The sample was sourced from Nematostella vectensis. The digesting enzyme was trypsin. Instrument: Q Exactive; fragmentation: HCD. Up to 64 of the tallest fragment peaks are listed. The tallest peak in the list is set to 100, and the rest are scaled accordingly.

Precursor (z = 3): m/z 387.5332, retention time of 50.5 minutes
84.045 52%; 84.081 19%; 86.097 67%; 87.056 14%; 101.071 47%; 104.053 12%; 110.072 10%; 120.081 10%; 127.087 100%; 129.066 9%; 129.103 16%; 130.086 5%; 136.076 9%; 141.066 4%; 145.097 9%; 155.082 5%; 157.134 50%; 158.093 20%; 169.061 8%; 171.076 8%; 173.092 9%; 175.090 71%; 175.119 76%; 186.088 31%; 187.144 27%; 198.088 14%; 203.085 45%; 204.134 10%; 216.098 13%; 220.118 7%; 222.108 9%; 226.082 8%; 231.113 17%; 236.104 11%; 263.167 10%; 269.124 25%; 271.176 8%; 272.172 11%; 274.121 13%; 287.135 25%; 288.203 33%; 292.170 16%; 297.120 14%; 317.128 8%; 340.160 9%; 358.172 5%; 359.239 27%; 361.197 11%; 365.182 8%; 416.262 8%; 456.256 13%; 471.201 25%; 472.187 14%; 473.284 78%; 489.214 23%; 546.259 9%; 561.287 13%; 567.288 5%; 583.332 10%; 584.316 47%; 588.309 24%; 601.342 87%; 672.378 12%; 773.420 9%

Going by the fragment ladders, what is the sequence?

Taking the precursor at m/z 387.5332 with its charge of 3+, we get a neutral mass of 1159.578 Da.

y-ion ladder, read starting at the C-terminus, from H2O plus a proton (19.018):
y1 175.119: +156.101 = R
y2 288.203: +113.084 = L/I
y3 359.239: +71.036 = A
y4 473.284: +114.045 = N
y5 601.342: +128.058 = Q
y6 672.378: +71.036 = A
y7 773.420: +101.042 = T
Last y ion to whole peptide (MH+): 387.17 = unidentified residues

b series, N-terminal residue first, counted from a proton (1.007):
b2 203.085: +202.078 = a gap consistent with A + M, or D + S, or T + T
b3 274.121: +71.036 = A
b5 489.214: +215.093 = a gap consistent with N + T, or Q + S

Between the cleavages of b 274.121 and y 773.420, by the precursor mass: 114.05 = N

Result: {202.078}ANTAQNALR, incomplete where a mass is shown. Any L could be I.

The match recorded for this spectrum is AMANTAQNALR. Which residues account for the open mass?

202.078: AM, 202.078 by calculation
Whole peptide: calculated 1159.577 Da, measured 1159.578.

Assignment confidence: 0.99
Fragment assignments: Imm-Q-NH3 84.045 | Imm-L/I 86.097 | Imm-N 87.056 | Imm-Q 101.071 | Imm-M 104.053 | int(TA-CO) 145.097 | int(TA-H2O) 155.082 | y(1)-NH3 158.093 | int(TA) 173.092 | a(2) 175.090 | y(1) 175.119 | int(AN) 186.088 | int(NT-H2O) 198.088 | b(2) 203.085 | int(NT) 216.098 | int(ANT-H2O) 269.124 | y(2)-NH3 271.176 | b(3) 274.121 | int(ANT) 287.135 | y(2) 288.203 | int(MAN) 317.128 | int(ANTA) 358.172 | y(3) 359.239 | y(4)-NH3 456.256 | b(5)-H2O 471.201 | b(5)-NH3 472.187 | y(4) 473.284 | b(5) 489.214 | y(5)-NH3 584.316 | y(5) 601.342 | y(6) 672.378 | y(7) 773.420